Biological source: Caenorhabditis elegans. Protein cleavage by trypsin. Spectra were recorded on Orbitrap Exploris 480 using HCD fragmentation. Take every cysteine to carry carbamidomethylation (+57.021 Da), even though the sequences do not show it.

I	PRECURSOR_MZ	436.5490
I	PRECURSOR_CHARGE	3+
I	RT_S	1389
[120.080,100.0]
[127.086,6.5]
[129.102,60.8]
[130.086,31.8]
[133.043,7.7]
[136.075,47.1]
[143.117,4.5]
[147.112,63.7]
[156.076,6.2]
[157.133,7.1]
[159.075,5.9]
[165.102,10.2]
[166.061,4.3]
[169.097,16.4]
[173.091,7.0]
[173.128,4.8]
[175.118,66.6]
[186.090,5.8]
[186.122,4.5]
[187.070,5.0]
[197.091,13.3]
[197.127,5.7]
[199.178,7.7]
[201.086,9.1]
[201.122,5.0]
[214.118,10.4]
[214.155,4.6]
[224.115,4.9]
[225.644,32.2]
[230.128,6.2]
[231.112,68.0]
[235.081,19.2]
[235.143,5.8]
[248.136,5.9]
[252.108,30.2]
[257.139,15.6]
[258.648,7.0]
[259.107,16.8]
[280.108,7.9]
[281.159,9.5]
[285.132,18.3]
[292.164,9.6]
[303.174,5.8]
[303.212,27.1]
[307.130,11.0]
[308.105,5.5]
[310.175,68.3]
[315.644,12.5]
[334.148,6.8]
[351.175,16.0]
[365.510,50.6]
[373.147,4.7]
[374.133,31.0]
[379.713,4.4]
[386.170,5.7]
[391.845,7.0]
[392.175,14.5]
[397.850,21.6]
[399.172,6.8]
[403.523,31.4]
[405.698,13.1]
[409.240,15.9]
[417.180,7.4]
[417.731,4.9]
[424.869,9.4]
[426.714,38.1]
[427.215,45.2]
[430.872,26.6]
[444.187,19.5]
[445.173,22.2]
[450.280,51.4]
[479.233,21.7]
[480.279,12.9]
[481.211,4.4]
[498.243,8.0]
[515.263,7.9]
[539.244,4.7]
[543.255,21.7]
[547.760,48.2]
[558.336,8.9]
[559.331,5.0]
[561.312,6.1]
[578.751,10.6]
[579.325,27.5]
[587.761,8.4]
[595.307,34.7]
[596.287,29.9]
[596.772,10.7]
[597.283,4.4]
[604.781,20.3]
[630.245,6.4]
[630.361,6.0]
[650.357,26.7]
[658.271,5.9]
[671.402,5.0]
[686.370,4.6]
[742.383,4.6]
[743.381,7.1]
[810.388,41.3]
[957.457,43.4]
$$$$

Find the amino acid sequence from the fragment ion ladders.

The precursor has m/z 436.5490 and charge 3+, which gives a neutral mass of 1306.625 Da.

In the y series, reading runs from the C-terminus and begins at water plus a proton (19.018):
y1 175.118: +156.100 = R
y2 303.212: +128.094 = K
y3 450.280: +147.068 = F
y4 579.325: +129.045 = E
y5 650.357: +71.032 = A
y6 810.388: +160.031 = C(+57.02)
y7 957.457: +147.069 = F
How far from the last y ion to MH+? 350.18 = residues left unassigned

b ions read from the N-terminal end; the starting point is a proton (1.007):
b2 214.118: +213.111 = maybe G + R, or N + V; order not shown
b3 351.175: +137.057 = H
b4 498.243: +147.068 = F
b5 658.271: +160.028 = C(+57.02)

So far the sequence reads [213.111 Da]HFCAEFKR, with masses in place of the unread parts.

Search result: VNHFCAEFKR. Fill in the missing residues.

VN weighs 213.111, for the gap of 213.111.
Total: 1306.624 Da calculated, 1306.625 Da from the precursor.

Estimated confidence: secure
Fragment assignments:
mz,ion
120.080,imm F
133.043,imm C(cam)
175.118,y1
186.122,a2
197.091,b2-17
214.118,b2
225.644,y3(2+)
281.159,y4-18(2+)
303.212,y2
334.148,b3-17
351.175,b3
365.510,y8(3+)
403.523,y9(3+)
405.698,y6(2+)
430.872,p-17(3+)
450.280,y3
479.233,y7(2+)
498.243,b4
539.244,y8-17(2+)
547.760,y8(2+)
561.312,y4-18
579.325,y4
604.781,y9(2+)
650.357,y5
658.271,b5
810.388,y6
957.457,y7